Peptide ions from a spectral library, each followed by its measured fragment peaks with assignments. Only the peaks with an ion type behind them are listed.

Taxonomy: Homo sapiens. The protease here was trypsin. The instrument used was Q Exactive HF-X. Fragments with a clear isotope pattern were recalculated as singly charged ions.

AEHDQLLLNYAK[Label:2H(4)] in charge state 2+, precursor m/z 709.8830
222.177 205 y2
228.135 66 internal LN
249.099 54 internal EH-H2O
253.094 261 internal HD
267.109 57 internal EH
278.115 51 internal NY
320.136 116 b3-H2O
338.146 204 b3
381.150 70 internal HDQ
385.239 154 y3
404.198 50 b7 2+
453.175 180 b4
494.236 50 internal HDQL
499.282 261 y4
581.236 218 b5
599.299 48 b10 2+
612.363 225 y5
666.319 60 a6
694.317 358 b6
725.453 232 y6
807.401 440 b7
838.534 139 y7
920.491 174 b8
949.573 162 y8-NH3
966.592 176 y8
1034.527 354 b9
1081.616 446 y9
1197.597 75 b10
1200.660 114 y10-H2O
1218.681 999 y10
ID confidence: confident, 99%

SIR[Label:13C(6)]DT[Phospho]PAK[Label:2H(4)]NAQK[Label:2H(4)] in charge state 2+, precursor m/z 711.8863
262.170 101 y2-NH3
279.196 56 y2
350.234 101 y3
363.244 53 b3
464.276 111 y4
478.276 181 b4
561.309 999 b5-H3PO4
587.836 83 b11-H3PO4 2+
659.284 158 b5
747.463 51 y7-NH3
764.487 627 y7
827.374 101 b7
847.519 72 y8-H3PO4
861.520 100 b8-H3PO4
959.495 78 b8
975.560 78 b9-H3PO4
1046.594 54 b10-H3PO4
1144.582 60 b10
1174.662 58 b11-H3PO4
1175.653 79 b11-H3PO4 M+1
1272.635 80 b11
ID confidence: confident, 99%

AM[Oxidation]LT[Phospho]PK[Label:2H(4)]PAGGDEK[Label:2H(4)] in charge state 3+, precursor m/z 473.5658
219.081 241 b2
262.171 317 y2-H2O
280.183 231 y2
339.174 142 y7 2+
415.205 103 b4-H3PO4
453.761 78 y9 2+
580.291 210 y6
659.330 57 y7-H2O
677.342 999 y7
906.515 186 y9
989.556 188 y10-H3PO4
1102.645 221 y11-H3PO4
ID confidence: confident, 99%

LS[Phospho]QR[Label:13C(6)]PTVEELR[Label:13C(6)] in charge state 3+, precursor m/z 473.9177
294.223 299 y2
423.266 95 y3
506.307 37 y8 2+
534.296 43 y4-H2O
552.309 188 y4
561.821 30 y9-NH3 2+
651.374 60 y5
653.833 23 y10 2+
671.392 25 b6-H3PO4
752.424 36 y6
849.477 329 y7
1028.542 32 b9-H3PO4
1139.655 223 y9
1208.679 999 y10-H3PO4
ID confidence: confident, 99%